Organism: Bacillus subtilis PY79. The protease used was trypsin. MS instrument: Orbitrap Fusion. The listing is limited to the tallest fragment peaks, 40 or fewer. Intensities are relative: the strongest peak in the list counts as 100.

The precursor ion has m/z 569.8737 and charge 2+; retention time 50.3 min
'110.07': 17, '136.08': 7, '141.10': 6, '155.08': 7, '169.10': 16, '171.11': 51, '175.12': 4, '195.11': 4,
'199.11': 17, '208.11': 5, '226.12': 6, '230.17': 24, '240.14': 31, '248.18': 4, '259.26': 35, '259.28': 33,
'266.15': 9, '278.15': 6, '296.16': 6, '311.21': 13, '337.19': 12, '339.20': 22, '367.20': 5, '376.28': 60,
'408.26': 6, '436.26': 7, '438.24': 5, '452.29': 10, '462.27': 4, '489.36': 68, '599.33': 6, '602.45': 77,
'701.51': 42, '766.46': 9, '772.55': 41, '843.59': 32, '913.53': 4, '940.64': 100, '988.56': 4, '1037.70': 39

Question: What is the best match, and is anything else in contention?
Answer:
1) TPPAAVLLK(tmt) - 99%

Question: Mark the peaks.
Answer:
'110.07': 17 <unassigned>, '136.08': 7 <unassigned>, '141.10': 6 <int PA-CO>, '155.08': 7 <unassigned>, '169.10': 16 <int PA>, '171.11': 51 <a2>, '175.12': 4 <unassigned>, '195.11': 4 <int PP>,
'199.11': 17 <b2>, '208.11': 5 <unassigned>, '226.12': 6 <unassigned>, '230.17': 24 <intact tag>, '240.14': 31 <int PAA>, '248.18': 4 <unassigned>, '259.26': 35 <unassigned>, '259.28': 33 <unassigned>,
'266.15': 9 <int PPA>, '278.15': 6 <b3-H2O>, '296.16': 6 <b3>, '311.21': 13 <unassigned>, '337.19': 12 <int PPAA>, '339.20': 22 <a4>, '367.20': 5 <b4>, '376.28': 60 <y1>,
'408.26': 6 <unassigned>, '436.26': 7 <int PPAAV>, '438.24': 5 <b5>, '452.29': 10 <int PAAVL>, '462.27': 4 <unassigned>, '489.36': 68 <y2>, '599.33': 6 <unassigned>, '602.45': 77 <y3>,
'701.51': 42 <y4>, '766.46': 9 <unassigned>, '772.55': 41 <y5>, '843.59': 32 <y6>, '913.53': 4 <unassigned>, '940.64': 100 <y7>, '988.56': 4 <unassigned>, '1037.70': 39 <y8>